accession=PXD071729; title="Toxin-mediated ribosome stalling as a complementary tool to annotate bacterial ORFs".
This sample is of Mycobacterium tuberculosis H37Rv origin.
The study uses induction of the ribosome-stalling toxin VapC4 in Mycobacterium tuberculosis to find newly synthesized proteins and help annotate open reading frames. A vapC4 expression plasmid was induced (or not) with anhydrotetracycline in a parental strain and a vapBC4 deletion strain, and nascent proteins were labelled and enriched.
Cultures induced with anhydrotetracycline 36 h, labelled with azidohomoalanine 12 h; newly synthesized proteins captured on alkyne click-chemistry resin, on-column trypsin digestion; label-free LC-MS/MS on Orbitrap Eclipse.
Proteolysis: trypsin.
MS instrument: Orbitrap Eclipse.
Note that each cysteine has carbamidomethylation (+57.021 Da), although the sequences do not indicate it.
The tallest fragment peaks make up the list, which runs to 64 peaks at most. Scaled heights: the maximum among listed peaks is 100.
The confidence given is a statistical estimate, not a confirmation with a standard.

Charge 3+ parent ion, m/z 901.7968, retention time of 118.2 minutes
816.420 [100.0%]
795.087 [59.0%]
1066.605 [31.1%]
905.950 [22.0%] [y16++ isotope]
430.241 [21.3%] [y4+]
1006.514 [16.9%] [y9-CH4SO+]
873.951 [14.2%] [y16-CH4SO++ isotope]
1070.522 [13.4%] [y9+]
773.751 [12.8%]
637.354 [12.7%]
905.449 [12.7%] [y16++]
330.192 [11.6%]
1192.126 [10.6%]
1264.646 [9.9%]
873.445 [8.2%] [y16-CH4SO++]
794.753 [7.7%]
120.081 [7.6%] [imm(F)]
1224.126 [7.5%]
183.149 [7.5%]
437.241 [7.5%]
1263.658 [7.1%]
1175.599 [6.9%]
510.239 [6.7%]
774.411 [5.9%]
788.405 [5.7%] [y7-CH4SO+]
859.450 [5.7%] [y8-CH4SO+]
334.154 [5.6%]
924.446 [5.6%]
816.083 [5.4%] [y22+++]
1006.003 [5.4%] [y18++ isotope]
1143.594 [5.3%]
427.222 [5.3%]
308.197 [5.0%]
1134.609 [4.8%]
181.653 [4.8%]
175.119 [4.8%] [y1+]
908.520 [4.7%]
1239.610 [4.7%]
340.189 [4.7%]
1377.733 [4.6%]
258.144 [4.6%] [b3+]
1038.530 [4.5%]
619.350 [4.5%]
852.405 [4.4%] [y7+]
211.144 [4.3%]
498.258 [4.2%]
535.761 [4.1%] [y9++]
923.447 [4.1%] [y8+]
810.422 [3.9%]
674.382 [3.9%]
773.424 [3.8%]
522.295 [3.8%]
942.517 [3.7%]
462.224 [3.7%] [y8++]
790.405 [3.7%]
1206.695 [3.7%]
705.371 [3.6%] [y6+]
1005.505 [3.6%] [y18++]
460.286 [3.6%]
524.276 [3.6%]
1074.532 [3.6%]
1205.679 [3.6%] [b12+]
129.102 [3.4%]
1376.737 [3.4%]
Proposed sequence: SGLPPLESIPTLADEIFAM(ox)M(ox)KPSAR
Certainty: very likely, 90%
Chemical formula: C119H195N29O38S2
Precursor mass error: +1.0 ppm
Share of listed intensity explained: 29%
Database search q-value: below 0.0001
Source protein: Thioesterase TesA (tesA, P9WQD5)
Position in protein: 69-93
Neutral mass: 2702.369 Da
Order not fixed by the main ion series: S1-L3, P4-E7, S8-I9, P10-L12, A13-I16, M20-K21, P22-A24